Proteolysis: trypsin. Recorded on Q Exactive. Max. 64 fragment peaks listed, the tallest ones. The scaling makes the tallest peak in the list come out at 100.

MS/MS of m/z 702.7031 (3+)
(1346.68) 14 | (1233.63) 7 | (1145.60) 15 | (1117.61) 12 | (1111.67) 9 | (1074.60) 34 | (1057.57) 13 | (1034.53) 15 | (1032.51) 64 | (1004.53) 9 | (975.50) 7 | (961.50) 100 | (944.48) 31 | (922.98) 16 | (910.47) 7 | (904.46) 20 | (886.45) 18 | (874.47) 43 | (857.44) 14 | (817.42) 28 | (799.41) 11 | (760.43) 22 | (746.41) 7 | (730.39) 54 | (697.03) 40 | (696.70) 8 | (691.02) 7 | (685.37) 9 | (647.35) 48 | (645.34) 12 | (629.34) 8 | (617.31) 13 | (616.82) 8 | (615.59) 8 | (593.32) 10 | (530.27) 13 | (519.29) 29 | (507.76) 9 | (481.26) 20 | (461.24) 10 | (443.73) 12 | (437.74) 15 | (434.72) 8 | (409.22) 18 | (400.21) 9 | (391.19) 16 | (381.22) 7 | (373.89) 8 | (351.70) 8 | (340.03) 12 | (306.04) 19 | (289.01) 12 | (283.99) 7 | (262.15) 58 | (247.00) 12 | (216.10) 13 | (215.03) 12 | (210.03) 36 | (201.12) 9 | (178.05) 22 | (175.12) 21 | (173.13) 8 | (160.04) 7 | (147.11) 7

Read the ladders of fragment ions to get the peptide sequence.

The precursor, m/z 702.7031 with charge state 3+, has neutral mass 2105.087 Da.

y series, read from the C-terminus, beginning at water plus a proton (19.018):
y1 175.12: +156.10 = R
y2 262.15: +87.03 = S
y3 391.19: +129.04 = E
y4 519.29: +128.10 = K
y5 647.35: +128.06 = Q
y6 760.43: +113.08 = L/I
y7 874.47: +114.04 = N
y8 961.50: +87.03 = S
y9 1074.60: +113.10 = L/I
From the last y ion up to MH+: 1031.49 = a gap of unknown composition

Reading the b ions from the N-terminus, with a proton (1.007) as the start:
b(n) 530.27: +529.26 = a gap of unknown composition
b(n) 617.31: +87.04 = S
b(n) 730.39: +113.08 = L/I
b(n) 817.42: +87.03 = S
b(n) 904.46: +87.04 = S
b(n) 1032.51: +128.05 = Q
b(n) 1145.60: +113.09 = L/I
b(n) 1346.68: +201.08 = a gap (could be N + S, in either order)

Combined: {529.26}SLSSQLSNLQKESR. These steps give only the mass of each gap. Each L may be isoleucine.

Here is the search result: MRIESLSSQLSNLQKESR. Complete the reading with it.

Gap 529.26 -> MRIE (529.268)
Peptide mass: 2105.090 Da (calculated).

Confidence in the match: 0.98
Explained peaks:
- 175.12: y1
- 201.12: b3++
- 216.10: internal SQ
- 262.15: y2
- 391.19: y3
- 400.21: b7-H2O++
- 409.22: b7++
- 437.74: y7++
- 443.73: b8-H2O++
- 481.26: y8++
- 507.76: b9-H2O++
- 519.29: y4
- 530.27: b4
- 593.32: y10-NH3++
- 616.82: b11++
- 617.31: b5
- 629.34: y5-H2O
- 645.34: y11++
- 647.35: y5
- 696.70: prec-H2O+++
- 697.03: prec-NH3+++
- 730.39: b6
- 760.43: y6
- 799.41: b7-H2O
- 817.42: b7
- 857.44: y7-NH3
- 874.47: y7
- 886.45: b8-H2O
- 904.46: b8
- 922.98: b16++
- 944.48: y8-NH3
- 961.50: y8
- 1032.51: b9
- 1057.57: y9-NH3
- 1074.60: y9
- 1145.60: b10
- 1346.68: b12